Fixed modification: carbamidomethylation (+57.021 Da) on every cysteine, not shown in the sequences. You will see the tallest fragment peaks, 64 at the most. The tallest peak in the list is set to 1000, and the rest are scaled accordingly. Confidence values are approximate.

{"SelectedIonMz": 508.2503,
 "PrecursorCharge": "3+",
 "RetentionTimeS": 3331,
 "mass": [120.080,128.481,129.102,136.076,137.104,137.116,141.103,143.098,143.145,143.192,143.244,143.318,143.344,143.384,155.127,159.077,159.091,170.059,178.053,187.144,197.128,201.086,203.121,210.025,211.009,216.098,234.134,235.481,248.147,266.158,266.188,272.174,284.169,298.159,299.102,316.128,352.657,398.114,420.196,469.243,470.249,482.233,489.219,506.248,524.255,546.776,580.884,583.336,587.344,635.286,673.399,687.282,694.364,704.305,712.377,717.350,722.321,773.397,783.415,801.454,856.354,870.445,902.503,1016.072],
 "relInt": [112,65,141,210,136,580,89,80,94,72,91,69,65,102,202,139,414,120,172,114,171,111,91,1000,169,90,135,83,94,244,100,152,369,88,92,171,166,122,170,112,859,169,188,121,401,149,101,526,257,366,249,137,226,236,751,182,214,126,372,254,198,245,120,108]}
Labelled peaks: y1 +K[+8.0142] = 155.127, y2 +E = 284.169, y3 +W = 470.249, y4 +I = 583.336, y5 +E = 712.377, y6 +A = 783.415, y7 +S = 870.445, y1-18 = 137.116, y2-18 = 266.158, y5-18 = 694.364, b4-18 = 420.196, b6-18 = 635.286, b7-18 = 722.321, a2 = 159.077, immonium W = 159.091
What it could be:
1. EGDK[+8.0142]SQSAEIWEK[+8.0142] (99%)
PTMs: a heavy SILAC label on K4 and a heavy SILAC label on K13
Chemical formula: C52[13C]12H99N13[15N]4O25
Error: +0.6 ppm
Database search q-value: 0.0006
From protein: Arginine/serine-rich coiled-coil protein 2 (RSRC2, Q7L4I2)
Protein positions: 344-356
Species: Homo sapiens
Precursor neutral mass: 1521.729 Da

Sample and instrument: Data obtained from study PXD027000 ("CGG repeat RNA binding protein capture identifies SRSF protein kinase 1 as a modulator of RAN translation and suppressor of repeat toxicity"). The origin of the sample is Homo sapiens. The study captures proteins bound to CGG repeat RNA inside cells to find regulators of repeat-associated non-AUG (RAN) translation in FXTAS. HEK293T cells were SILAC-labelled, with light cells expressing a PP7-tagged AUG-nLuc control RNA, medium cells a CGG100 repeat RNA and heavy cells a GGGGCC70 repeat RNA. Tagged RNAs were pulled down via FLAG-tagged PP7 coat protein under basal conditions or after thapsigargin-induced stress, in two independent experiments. Sample details: strain: HEK293T; material: cells; extract: FLAG pull-down of PP7-tagged RNA. Cleaved with trypsin. Fragmentation by HCD; spectra measured on Orbitrap Fusion.